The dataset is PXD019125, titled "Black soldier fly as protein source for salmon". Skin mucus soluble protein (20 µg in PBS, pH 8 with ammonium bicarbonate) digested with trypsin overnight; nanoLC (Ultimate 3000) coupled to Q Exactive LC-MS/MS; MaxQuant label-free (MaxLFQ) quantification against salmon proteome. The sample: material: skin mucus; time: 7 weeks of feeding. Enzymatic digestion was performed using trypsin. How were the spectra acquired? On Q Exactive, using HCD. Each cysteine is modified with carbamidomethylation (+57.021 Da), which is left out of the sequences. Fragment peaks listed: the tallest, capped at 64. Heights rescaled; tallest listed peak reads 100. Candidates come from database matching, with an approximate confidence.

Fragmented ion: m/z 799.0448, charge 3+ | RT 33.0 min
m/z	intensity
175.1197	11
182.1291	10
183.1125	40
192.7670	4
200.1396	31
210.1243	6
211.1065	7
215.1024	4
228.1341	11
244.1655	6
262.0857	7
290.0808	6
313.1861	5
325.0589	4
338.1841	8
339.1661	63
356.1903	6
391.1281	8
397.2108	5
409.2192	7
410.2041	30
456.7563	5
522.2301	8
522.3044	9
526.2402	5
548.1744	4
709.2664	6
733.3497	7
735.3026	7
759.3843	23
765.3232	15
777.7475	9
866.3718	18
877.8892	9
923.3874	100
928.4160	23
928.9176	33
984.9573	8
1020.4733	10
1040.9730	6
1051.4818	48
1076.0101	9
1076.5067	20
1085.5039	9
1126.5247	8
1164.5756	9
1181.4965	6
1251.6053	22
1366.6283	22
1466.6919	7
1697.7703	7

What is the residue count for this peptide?
The peptide has 21 residues.

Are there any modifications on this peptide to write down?
No.

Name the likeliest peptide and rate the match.
QVQALTCEVDSLKGTNESMER (near certain)

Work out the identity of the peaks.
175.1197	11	y1
182.1291	10	n/a
183.1125	40	n/a
192.7670	4	n/a
200.1396	31	a2
210.1243	6	b2-H2O
211.1065	7	b2-NH3
215.1024	4	VD internal
228.1341	11	b2
244.1655	6	n/a
262.0857	7	TC internal
290.0808	6	CE internal
313.1861	5	QAL internal
325.0589	4	n/a
338.1841	8	b3-H2O
339.1661	63	b3-NH3
356.1903	6	b3
391.1281	8	TCE internal
397.2108	5	n/a
409.2192	7	b4-H2O
410.2041	30	b4-NH3
456.7563	5	n/a
522.2301	8	y4
522.3044	9	b5-H2O
526.2402	5	y9^2+
548.1744	4	n/a
709.2664	6	n/a
733.3497	7	y13^2+
735.3026	7	n/a
759.3843	23	n/a
765.3232	15	y6
777.7475	9	n/a
866.3718	18	y7
877.8892	9	y15^2+
923.3874	100	y8
928.4160	23	y16^2+
928.9176	33	y16^2+ isotope
984.9573	8	y17^2+
1020.4733	10	y18^2+
1040.9730	6	n/a
1051.4818	48	y9
1076.0101	9	n/a
1076.5067	20	n/a
1085.5039	9	n/a
1126.5247	8	b10-H2O
1164.5756	9	y10
1181.4965	6	n/a
1251.6053	22	y11
1366.6283	22	y12
1466.6919	7	n/a
1697.7703	7	n/a

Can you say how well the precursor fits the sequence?
That is an error of -1.2 ppm, since the calculated m/z is 799.0458.

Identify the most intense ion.
It is y8 at m/z 923.3874: the last 8 residues (GTNESMER), charge 1+.

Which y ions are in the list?
y1, y4, y6, y7, y8, y9, y10, y11, y12, y13, y15, y16, y17 and y18.

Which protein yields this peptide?
Vimentin (VIME, B5X4G3), residues 319 to 339.